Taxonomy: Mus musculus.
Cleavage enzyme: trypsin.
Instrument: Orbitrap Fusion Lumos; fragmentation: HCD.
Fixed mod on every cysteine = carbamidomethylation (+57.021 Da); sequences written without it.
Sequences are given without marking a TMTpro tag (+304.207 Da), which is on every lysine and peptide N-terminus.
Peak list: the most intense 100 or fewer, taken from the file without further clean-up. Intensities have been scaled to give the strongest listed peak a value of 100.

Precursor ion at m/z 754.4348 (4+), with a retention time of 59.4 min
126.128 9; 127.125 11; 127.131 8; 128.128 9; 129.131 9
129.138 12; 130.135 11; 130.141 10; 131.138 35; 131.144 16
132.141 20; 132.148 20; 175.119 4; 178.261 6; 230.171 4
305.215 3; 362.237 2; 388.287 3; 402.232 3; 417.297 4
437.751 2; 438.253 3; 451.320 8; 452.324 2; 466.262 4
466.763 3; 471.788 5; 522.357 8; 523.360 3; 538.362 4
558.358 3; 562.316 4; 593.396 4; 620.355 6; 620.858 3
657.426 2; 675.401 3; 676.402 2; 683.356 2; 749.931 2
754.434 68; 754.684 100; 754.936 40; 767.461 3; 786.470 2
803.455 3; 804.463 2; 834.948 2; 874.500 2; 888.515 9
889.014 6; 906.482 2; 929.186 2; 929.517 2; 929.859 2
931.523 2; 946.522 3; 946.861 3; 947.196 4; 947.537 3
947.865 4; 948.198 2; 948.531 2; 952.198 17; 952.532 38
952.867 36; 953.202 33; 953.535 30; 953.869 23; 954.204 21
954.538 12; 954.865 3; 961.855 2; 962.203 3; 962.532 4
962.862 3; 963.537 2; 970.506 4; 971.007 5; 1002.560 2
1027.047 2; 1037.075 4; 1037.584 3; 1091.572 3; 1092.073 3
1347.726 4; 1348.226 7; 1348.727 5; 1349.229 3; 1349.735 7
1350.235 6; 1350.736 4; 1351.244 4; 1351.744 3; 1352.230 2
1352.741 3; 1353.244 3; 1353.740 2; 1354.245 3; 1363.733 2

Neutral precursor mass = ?
M = (m/z − 1.00728) × 4 = 3013.710 Da.

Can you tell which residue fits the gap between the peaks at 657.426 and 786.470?
The two peaks differ by 129.044; this matches glutamate (E), residue mass 129.043.

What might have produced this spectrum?
GPVVERPAEPGTSSAAELELLKR (confidence 0.99)

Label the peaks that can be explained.
y1 175.119
y4(2+) 417.297
y6(2+) 538.362
y14(2+) 888.515
y17(2+) 1037.075
b1 362.237
b3 558.358
b4 657.426
b5 786.470
b6(2+) 471.788
b9(2+) 620.355
b14(2+) 834.948
b17(2+) 970.506
b18(2+) 1027.047
b19(2+) 1091.572
precursor-18(4+) 749.931
precursor(4+) 754.434
whole tag 305.215
reporter 126.128
reporter 127.125
reporter 127.131
reporter 128.128
reporter 129.131
reporter 129.138
reporter 130.135
reporter 130.141
reporter 131.138
reporter 131.144
reporter 132.141
reporter 132.148
b9(2+) isotope 620.858
precursor(4+) isotope 754.684
precursor(4+) 2nd isotope 754.936
y14(2+) isotope 889.014
b17(2+) isotope 971.007
y17(2+) isotope 1037.584
b19(2+) isotope 1092.073

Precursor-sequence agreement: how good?
The calculated value is m/z 754.4337, and the resulting error is +1.4 ppm.

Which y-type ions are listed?
y1, y4, y6, y14 and y17.

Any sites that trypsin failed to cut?
1, after K22.

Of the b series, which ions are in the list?
b1, b3, b4, b5, b6, b9, b14, b17, b18 and b19.